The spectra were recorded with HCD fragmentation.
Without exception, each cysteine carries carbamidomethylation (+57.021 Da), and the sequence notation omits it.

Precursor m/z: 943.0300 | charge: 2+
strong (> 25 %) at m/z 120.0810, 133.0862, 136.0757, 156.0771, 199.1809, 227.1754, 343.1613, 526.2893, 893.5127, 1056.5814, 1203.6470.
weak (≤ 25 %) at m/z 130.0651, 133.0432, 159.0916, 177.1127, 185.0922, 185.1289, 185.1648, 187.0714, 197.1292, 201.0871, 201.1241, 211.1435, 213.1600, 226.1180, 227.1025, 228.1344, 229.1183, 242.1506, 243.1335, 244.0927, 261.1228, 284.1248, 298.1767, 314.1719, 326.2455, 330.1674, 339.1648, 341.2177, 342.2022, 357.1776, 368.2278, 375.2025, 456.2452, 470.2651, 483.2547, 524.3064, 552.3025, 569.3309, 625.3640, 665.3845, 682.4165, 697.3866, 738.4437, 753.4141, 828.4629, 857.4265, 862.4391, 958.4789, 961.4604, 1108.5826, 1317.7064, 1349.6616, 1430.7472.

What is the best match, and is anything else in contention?
#1 IIVENLFYPVTLDVLH (confident)

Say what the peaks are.
156.0771,y1
368.2278,y3
483.2547,y4
697.3866,y6
893.5127,y8
1056.5814,y9
1203.6470,y10
1430.7472,y12
227.1754,b2
326.2455,b3
569.3309,b5
682.4165,b6
552.3025,b5-NH3
665.3845,b6-NH3
199.1809,a2
185.1648,int IV-CO
197.1292,int PV
201.1241,int VT
213.1600,int IV
228.1344,int NL
229.1183,int VE
244.0927,int EN
261.1228,int YP
298.1767,int PVT
330.1674,int TLD
339.1648,int ENL-H2O
342.2022,int IVE
343.1613,int VEN
357.1776,int ENL
375.2025,int NLF
456.2452,int IVEN
526.2893,int PVTLD
120.0810,imm F
136.0757,imm Y